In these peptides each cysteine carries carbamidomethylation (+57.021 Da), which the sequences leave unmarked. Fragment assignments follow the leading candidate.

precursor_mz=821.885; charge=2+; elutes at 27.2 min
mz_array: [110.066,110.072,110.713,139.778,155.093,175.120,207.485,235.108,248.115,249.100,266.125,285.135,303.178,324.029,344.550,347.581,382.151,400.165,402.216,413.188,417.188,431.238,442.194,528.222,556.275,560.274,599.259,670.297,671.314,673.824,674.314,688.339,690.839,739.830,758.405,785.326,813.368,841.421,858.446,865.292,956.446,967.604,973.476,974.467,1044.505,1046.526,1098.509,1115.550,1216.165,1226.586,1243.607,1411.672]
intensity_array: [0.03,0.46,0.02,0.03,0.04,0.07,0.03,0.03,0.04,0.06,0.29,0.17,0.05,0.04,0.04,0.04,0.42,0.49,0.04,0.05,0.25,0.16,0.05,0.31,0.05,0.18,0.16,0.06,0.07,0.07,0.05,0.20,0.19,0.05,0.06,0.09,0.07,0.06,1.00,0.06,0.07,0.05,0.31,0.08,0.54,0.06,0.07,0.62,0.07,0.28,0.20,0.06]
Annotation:
- y1, 175.120
- y2, 303.178
- y3, 431.238
- y4, 560.274
- y5, 688.339
- y7, 858.446
- y8, 973.476
- y9, 1044.505
- y10, 1115.550
- y11, 1243.607
- y12++, 690.839
- b3, 400.165
- b4, 528.222
- b5, 599.259
- b6, 670.297
- b7, 785.326
- y5-NH3, 671.314
- y7-NH3, 841.421
- y8-NH3, 956.446
- y10-NH3, 1098.509
- y11-NH3, 1226.586
- b3-H2O, 382.151
- a2, 235.108
- prec-NH3++, 813.368
- int. HQ, 266.125
- int. FH, 285.135
- imm. H, 110.072
Ranked matches:
1. DFHQAADGIQEQQR, probability 99%
Mods: none; Monoisotopic mass: 1641.7495 Da; Explained intensity: 83%; Neutral mass: 1641.755 Da; Stretches of unproven order: D1-F2, G8-I9

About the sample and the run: Sample from Homo sapiens. Note that fragmentation was by HCD.